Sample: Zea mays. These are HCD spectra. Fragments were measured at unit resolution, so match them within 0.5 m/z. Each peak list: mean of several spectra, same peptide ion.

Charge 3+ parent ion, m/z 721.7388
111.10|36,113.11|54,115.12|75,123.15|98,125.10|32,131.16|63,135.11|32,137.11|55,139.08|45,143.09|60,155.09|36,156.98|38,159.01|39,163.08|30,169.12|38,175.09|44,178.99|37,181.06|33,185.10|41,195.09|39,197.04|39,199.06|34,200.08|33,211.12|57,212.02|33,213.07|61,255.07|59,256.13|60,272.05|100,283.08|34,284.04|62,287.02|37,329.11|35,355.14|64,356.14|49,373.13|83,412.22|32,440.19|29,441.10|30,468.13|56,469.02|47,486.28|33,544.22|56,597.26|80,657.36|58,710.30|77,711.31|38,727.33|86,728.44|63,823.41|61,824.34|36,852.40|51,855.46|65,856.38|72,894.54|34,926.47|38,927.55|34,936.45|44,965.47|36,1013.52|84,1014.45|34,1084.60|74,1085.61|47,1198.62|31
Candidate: AALPDAALELLASAQ[Deamidated]AIGLTPR [99%]
Mods: deamidation on Q15
Intensity explained: 25%
Protein match: Pentatricopeptide repeat-containing protein CRP1, chloroplastic (CRP1, A0A1D6IEG9)
Residues: 241-262
Order not shown by the fragments: P4-D5, A6-E9, L11-A12, S13-A14, A16-G18
Assignments:
143.09 → b2
156.98 → y1-H2O
175.09 → y1
256.13 → b3
272.05 → y2
373.13 → y3
440.19 → a5
468.13 → b5
486.28 → y4
727.33 → y7
852.40 → b9
856.38 → y8
965.47 → b10
1014.45 → y10
1198.62 → y12